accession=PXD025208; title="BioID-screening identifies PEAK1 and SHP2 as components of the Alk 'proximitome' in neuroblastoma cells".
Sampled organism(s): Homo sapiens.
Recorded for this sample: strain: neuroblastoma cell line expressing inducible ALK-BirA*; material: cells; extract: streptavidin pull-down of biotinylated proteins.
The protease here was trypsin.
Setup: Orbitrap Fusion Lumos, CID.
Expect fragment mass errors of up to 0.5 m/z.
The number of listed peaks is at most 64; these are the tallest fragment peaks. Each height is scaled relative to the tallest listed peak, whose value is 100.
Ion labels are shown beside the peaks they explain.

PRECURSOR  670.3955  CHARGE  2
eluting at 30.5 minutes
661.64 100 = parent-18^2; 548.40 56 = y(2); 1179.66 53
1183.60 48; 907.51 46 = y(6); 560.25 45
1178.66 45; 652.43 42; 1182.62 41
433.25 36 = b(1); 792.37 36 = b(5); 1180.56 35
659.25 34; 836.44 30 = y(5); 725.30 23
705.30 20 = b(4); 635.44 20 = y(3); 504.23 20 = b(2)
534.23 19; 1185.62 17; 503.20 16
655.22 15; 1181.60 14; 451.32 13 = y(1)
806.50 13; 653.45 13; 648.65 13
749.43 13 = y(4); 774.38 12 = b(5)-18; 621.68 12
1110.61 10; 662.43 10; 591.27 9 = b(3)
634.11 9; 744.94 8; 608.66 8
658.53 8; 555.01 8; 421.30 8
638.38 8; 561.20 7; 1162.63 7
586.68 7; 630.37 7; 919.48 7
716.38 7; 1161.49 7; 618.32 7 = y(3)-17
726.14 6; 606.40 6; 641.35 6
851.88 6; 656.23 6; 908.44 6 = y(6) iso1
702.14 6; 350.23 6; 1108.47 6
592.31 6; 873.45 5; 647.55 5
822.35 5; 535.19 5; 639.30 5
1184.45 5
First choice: (+304.21)-QASNSPK(+304.21) [99%]
Calculated mass: 1338.7753 Da; Share of listed intensity explained: 37%; Bonds covered: 6 of 6; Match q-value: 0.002; Protein: Signal-induced proliferation-associated 1-like protein 2 (SIPA1L2, Q9P2F8); Order not fixed by the main ion series: none